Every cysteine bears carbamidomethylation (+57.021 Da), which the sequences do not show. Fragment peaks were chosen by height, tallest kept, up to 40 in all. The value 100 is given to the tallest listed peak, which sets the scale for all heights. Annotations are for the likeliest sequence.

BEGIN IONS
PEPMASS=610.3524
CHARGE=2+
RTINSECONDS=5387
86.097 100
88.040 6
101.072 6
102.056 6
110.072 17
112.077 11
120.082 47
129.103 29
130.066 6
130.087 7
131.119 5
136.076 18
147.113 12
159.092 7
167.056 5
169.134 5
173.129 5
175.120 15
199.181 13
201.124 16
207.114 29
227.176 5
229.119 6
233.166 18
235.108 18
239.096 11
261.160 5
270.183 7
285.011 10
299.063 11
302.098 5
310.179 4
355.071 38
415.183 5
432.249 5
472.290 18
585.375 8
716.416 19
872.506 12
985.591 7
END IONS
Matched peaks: [(86.097, "imm(L/I)"), (120.082, "imm(F)"), (207.114, "a2"), (716.416, "y6"), (233.166, "internal FL-CO"), (235.108, "b2"), (472.290, "y4"), (201.124, "internal SI"), (175.120, "y1"), (872.506, "y7"), (585.375, "y5"), (985.591, "y8"), (270.183, "internal LK[Formyl]"), (173.129, "internal SI-CO"), (261.160, "internal FL")]
Assignment: SFLK[Formyl]MLPSIR
Confidence: high
PTMs: formylation on K4; Elemental formula: C56H94N14O14S; Explained intensity: 57%; Backbone bonds with an ion: 6 of 9; From protein: Hydroxylamine oxidoreductase (hao, Q1PX48); Location: 84-93; Precursor neutral mass: 1218.690 Da; Order not shown by the fragments: S1-F2, P7-I9

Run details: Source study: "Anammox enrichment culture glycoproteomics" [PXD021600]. The study's record names Candidatus Kuenenia stuttgartensis and Candidatus Brocadia sapporoensis. Bead-beating lysis, TCA precipitation, reduction/alkylation, trypsin digestion, HLB desalting, optional ZIC glycopeptide enrichment or in-gel digestion; nanoLC C18 on Q Exactive Plus, DDA top10 (MS2 17K or 140K resolution). Experimental condition: material: enrichment culture biomass. The digestion used trypsin. MS/MS fragmentation: HCD.